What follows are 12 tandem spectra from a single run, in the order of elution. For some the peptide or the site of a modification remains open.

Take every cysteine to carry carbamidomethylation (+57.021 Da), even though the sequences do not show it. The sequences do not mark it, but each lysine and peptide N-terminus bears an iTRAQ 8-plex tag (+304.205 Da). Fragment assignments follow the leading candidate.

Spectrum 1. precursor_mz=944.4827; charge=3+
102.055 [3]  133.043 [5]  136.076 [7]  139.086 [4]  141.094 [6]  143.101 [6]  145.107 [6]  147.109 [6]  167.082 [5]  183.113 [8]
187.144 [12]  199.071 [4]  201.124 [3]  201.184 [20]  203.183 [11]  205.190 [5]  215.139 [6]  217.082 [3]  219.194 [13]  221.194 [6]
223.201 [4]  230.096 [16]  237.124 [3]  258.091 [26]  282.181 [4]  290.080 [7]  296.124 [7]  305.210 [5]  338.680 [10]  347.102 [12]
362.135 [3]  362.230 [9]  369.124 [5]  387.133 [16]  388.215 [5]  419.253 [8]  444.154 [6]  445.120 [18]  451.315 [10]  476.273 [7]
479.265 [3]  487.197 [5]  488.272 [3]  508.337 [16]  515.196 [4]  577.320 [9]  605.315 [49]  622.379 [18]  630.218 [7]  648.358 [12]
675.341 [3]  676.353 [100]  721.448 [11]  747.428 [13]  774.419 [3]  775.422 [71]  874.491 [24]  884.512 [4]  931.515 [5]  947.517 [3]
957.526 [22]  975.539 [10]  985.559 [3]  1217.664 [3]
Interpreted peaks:
ion	m/z
y1 +K	451.315
y2 +G	508.337
y3 +N	622.379
y4 +V	721.448
y5 +Y	884.512
y6 +T	985.559
b1 +G	362.230
b2 +G	419.253
b3 +G	476.273
b4 +E	605.315
b5 +A	676.353
b6 +V	775.422
b7 +V	874.491
b8 +T	975.539
b10 +LE	1217.664
b8-H2O	957.526
a4	577.320
a5	648.358
a6	747.428
internal VT-H2O	183.113
internal TL-CO	187.144
internal DT-H2O	199.071
internal VT	201.124
internal TL	215.139
internal DT	217.082
internal PC-CO	230.096
internal PC	258.091
internal CE	290.080
internal CEG	347.102
internal EPC-H2O	369.124
internal EPC	387.133
internal PCEG	444.154
internal PCEGA	515.196
internal PCEGAD	630.218
immonium E	102.055
immonium C(cam)	133.043
immonium Y	136.076
intact tag	305.210
Candidate peptides:
  GGGEAVVTLEPCEGADTYVNGK: 99%

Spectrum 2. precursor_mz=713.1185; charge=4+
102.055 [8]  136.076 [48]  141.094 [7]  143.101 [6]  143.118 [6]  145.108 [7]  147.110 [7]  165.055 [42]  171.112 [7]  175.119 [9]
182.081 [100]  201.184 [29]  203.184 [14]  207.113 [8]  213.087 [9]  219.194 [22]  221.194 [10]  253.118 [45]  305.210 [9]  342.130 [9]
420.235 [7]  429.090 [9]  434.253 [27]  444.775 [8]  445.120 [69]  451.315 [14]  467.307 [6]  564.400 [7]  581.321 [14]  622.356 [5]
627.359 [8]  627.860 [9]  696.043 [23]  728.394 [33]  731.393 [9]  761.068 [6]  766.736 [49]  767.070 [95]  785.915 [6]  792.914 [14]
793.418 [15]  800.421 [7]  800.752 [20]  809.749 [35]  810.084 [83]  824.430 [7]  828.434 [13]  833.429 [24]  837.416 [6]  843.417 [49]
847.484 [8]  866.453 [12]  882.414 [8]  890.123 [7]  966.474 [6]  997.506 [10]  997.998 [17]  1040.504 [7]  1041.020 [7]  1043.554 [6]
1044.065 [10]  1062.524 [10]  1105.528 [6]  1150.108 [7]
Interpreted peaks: none
Candidate peptides: none found

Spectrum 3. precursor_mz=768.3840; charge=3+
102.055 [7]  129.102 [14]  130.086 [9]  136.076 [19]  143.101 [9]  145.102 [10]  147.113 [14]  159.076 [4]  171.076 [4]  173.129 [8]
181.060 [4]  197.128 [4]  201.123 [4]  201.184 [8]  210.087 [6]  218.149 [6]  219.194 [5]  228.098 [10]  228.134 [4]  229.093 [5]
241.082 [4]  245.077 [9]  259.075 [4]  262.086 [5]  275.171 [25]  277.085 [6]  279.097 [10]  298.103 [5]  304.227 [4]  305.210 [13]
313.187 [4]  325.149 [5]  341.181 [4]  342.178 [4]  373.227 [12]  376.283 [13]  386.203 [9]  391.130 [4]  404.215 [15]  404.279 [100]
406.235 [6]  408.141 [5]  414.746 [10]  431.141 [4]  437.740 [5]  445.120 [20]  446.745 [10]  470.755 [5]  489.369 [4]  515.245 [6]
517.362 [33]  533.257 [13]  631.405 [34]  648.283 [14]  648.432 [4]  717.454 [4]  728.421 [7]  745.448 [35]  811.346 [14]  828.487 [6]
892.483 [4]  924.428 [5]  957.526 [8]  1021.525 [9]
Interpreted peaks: none
Candidate peptides: no reliable match

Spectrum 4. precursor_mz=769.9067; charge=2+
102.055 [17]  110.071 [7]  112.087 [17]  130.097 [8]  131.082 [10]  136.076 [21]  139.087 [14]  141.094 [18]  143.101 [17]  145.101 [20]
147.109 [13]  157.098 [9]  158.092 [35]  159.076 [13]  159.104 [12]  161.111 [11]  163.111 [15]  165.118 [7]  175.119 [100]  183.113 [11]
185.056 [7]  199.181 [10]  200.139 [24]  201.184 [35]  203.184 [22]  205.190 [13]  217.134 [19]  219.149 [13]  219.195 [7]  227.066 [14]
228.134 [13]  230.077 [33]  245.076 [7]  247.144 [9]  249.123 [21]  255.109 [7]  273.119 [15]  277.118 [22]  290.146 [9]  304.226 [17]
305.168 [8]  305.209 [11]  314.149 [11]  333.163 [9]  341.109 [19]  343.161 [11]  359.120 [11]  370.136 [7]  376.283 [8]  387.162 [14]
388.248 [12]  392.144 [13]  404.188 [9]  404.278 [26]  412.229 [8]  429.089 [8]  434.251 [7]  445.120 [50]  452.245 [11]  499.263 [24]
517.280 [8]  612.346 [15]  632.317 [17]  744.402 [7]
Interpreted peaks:
ion	m/z
y1 +R	175.119
y2 +D	290.146
y3 +N	404.188
y4 +L	517.280
y6 +NL	744.402
b1 +V	404.278
y1-NH3	158.092
y2-NH3	273.119
y3-NH3	387.162
y4-H2O	499.263
y5-H2O	612.346
a1	376.283
internal EDN-H2O	341.109
internal DNL	343.161
internal EDN	359.120
internal FED	392.144
immonium E	102.055
immonium R-NH3	112.087
intact tag	305.209
Candidate peptides:
  VFEDNLLNDR: 99%

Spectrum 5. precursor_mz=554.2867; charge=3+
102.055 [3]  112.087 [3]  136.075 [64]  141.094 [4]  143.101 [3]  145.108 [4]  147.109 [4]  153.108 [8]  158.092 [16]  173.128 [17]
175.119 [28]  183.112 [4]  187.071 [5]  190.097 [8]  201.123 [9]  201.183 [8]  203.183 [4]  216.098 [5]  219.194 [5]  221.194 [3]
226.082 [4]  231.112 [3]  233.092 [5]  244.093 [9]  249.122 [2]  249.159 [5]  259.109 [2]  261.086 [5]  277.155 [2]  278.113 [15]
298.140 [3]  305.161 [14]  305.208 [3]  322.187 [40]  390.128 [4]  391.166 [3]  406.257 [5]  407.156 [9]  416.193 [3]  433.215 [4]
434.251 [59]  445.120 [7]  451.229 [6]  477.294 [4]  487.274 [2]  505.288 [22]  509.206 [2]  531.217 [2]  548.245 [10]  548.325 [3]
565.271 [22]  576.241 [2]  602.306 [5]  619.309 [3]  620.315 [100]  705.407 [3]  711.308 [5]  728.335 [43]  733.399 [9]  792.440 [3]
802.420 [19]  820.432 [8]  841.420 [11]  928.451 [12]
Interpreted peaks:
ion	m/z
y1 +R	175.119
y2 +F	322.187
y3 +E	451.229
y4 +N	565.271
y5 +Y	728.335
y6 +L	841.420
y7 +S	928.451
b1 +E	434.251
b2 +A	505.288
b3 +D	620.315
b4 +L	733.399
b5 +S	820.432
y1-NH3	158.092
y2-NH3	305.161
y3-H2O	433.215
y4-NH3	548.245
y5-NH3	711.308
b3-H2O	602.306
b5-H2O	802.420
a1	406.257
a2	477.294
a4	705.407
a5	792.440
internal LS-CO	173.128
internal LS-H2O	183.112
internal AD	187.071
internal LS	201.123
internal NE-CO	216.098
internal NE-H2O	226.082
internal NE	244.093
internal LY-CO	249.159
internal LY	277.155
internal YN	278.113
internal NEF	391.166
internal YNE	407.156
immonium E	102.055
immonium R-NH3	112.087
immonium Y	136.075
intact tag	305.208
Candidate peptides:
  EADLSLYNEFR: 99%

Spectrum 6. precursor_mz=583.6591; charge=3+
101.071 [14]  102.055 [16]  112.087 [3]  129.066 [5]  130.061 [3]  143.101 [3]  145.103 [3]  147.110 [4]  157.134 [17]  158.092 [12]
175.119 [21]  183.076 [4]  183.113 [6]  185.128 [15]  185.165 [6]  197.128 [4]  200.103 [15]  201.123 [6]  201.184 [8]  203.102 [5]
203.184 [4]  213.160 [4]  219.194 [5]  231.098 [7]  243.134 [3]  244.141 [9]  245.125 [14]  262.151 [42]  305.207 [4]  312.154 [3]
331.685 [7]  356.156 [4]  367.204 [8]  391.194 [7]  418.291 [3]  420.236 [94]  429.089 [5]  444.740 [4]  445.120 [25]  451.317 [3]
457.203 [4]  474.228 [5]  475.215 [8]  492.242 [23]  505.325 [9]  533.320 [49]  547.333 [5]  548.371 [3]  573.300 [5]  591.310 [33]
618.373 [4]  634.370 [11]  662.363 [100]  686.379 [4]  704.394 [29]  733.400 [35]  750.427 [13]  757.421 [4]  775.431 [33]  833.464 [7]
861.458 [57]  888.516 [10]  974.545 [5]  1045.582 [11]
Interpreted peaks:
ion	m/z
y1 +R	175.119
y2 +S	262.151
y3 +E	391.194
y4 +T	492.242
y5 +V	591.310
y6 +I	704.394
y7 +A	775.431
y8 +I	888.516
b1 +D	420.236
b2 +L	533.320
b3 +E	662.363
b4 +A	733.400
b5 +Q	861.458
b6 +I	974.545
b7 +A	1045.582
y1-NH3	158.092
y2-H2O	244.141
y2-NH3	245.125
y4-H2O	474.228
y4-NH3	475.215
y5-H2O	573.300
y6-H2O	686.379
y7-H2O	757.421
a2	505.325
a3	634.370
a5	833.464
internal IA-CO	157.134
internal VT-H2O	183.113
internal IA	185.128
internal IV-CO	185.165
internal AQ	200.103
internal VT	201.123
internal TE-CO	203.102
internal IV	213.160
internal TE	231.098
internal LE	243.134
immonium Q	101.071
immonium E	102.055
immonium R-NH3	112.087
intact tag	305.207
Candidate peptides:
  DLEAQIAIVTESR: 99%

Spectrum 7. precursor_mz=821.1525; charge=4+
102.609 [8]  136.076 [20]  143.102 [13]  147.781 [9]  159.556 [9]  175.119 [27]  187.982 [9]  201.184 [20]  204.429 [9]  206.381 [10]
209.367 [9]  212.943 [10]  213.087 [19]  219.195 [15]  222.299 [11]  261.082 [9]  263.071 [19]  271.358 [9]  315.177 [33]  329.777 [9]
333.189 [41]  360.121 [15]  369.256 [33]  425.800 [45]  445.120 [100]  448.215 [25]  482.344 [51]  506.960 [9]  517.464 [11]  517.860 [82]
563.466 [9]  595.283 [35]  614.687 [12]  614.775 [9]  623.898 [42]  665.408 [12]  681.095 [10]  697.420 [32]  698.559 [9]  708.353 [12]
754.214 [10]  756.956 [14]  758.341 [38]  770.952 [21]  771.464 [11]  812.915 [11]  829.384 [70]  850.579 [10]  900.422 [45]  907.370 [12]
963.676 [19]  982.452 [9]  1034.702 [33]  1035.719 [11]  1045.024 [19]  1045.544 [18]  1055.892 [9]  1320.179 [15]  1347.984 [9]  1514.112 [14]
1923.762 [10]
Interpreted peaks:
ion	m/z
y1 +R	175.119
y3 +SA	333.189
y4 +D	448.215
y5 +F	595.283
y6 +Y	758.341
y7 +A	829.384
y8 +A	900.422
b1^2 +K	369.256
b2 +L	850.579
b2^2	425.800
b3 +L	963.676
b3^2	482.344
b4 +A	1034.702
b4^2	517.860
b6^2 +PD	623.898
b7^2 +M[Oxidation]	697.420
b8^2 +F	770.952
y3-H2O	315.177
internal PD	213.087
internal DM[Oxidation]	263.071
internal PDM[Oxidation]	360.121
immonium Y	136.076
b8^2 13C	771.464
b4 13C	1035.719
Candidate peptides:
  KLLAPDM[Oxidation]FTESDDM[Oxidation]FAAYFDSAR: 99%

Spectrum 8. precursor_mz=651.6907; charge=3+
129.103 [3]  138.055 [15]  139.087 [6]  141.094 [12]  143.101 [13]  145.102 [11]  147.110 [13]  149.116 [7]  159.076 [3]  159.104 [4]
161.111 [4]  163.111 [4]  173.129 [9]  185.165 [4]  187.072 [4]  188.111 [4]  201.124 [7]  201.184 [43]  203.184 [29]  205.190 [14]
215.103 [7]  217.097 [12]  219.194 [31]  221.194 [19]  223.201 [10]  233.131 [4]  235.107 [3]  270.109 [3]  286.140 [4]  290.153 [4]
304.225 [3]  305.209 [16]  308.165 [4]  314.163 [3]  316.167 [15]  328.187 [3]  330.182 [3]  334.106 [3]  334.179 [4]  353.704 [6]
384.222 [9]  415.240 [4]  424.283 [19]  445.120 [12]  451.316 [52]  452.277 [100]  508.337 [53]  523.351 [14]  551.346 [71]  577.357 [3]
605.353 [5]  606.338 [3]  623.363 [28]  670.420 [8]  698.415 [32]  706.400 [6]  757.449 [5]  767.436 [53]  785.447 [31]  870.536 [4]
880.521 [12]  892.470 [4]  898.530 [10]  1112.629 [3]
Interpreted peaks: none
Candidate peptides: unknown

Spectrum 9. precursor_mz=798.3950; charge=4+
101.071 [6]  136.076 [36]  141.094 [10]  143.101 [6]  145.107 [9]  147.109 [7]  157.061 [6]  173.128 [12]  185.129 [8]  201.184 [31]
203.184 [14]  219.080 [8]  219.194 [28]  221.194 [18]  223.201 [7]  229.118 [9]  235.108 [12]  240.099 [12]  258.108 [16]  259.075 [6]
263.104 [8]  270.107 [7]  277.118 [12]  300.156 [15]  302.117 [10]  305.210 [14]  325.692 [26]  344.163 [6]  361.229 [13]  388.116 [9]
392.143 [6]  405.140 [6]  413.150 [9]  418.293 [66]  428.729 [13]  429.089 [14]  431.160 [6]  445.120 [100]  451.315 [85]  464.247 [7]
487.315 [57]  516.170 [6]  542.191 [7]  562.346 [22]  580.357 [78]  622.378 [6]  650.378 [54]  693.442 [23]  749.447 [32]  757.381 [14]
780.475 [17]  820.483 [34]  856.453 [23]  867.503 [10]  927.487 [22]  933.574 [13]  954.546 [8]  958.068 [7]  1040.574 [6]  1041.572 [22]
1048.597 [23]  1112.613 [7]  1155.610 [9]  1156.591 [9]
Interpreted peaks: none
Candidate peptides: no reliable match

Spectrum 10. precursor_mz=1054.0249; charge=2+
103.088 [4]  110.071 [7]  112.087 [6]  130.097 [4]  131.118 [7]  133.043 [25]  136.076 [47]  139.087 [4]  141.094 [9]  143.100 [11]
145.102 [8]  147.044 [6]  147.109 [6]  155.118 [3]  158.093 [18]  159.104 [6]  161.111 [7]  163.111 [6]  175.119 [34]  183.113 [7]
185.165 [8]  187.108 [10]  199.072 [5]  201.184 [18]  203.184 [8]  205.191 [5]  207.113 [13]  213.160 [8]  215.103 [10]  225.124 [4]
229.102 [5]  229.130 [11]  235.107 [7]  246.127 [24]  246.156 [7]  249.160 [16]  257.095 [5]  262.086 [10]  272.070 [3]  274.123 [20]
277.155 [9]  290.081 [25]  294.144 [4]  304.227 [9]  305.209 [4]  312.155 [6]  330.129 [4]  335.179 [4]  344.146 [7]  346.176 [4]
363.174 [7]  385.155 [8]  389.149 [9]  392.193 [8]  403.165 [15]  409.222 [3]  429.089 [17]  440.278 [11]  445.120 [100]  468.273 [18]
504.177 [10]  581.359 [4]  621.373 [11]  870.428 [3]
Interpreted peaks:
ion	m/z
y1 +R	175.119
y2 +A	246.156
y3 +Y	409.222
y5 +VL	621.373
b1 +Y	468.273
b2 +L	581.359
b4 +CE	870.428
y1-NH3	158.093
y2-NH3	229.130
y3-NH3	392.193
a1	440.278
internal DDV	330.129
internal LDD	344.146
internal LCE-H2O	385.155
internal CLD	389.149
internal LCE	403.165
internal CLDD	504.177
immonium R-NH3	112.087
immonium C(cam)	133.043
immonium Y	136.076
intact tag	305.209
Candidate peptides:
  YLCELCLDDVLYAR: 99%

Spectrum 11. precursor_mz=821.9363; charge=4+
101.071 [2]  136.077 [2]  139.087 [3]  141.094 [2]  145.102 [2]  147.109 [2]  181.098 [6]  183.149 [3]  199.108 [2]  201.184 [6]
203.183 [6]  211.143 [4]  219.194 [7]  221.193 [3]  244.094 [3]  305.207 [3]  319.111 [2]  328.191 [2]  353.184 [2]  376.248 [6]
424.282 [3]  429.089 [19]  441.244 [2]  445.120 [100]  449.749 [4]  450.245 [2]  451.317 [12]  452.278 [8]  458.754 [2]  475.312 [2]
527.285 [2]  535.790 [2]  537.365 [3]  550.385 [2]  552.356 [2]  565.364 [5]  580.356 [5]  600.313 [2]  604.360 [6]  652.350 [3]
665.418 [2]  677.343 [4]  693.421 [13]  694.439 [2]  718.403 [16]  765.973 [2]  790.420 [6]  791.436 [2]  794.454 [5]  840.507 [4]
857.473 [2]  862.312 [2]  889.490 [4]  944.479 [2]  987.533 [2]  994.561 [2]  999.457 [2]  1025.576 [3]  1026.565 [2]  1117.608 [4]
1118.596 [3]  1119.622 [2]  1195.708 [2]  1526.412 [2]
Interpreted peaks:
ion	m/z
y1 +K	451.317
y2 +E	580.356
y3 +L	693.421
y4 +F	840.507
y6 +NA	1025.576
y8 +GL	1195.708
b1 +A	376.248
b2 +V	475.312
b3 +E	604.360
b4 +N	718.403
b7 +PTA	987.533
immonium Q	101.071
intact tag	305.207
y6 13C	1026.565
Candidate peptides:
  AVENPTATEIQDVCSAVGLNAFLEK: 90%

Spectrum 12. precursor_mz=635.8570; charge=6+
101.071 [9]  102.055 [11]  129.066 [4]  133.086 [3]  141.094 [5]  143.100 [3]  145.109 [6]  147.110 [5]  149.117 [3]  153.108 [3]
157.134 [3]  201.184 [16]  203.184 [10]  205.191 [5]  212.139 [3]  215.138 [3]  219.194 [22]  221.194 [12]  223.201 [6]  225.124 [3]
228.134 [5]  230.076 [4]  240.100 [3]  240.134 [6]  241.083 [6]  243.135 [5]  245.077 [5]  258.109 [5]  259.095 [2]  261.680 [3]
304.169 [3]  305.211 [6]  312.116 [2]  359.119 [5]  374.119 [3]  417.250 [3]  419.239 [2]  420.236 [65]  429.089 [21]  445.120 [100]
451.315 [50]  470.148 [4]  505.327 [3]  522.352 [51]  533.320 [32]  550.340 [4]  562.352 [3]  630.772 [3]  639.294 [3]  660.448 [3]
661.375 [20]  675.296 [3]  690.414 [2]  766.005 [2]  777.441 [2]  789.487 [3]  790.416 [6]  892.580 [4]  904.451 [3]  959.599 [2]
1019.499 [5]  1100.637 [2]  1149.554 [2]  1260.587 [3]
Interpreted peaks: none
Candidate peptides: none found

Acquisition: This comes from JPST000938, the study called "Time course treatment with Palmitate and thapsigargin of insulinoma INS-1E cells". Taxon: Rattus rattus. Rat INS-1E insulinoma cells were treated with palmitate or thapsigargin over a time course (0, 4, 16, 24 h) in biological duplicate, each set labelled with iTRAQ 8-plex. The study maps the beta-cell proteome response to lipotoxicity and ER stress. Protease: trypsin. Spectra were acquired by HCD fragmentation; the instrument was LTQ Orbitrap Velos.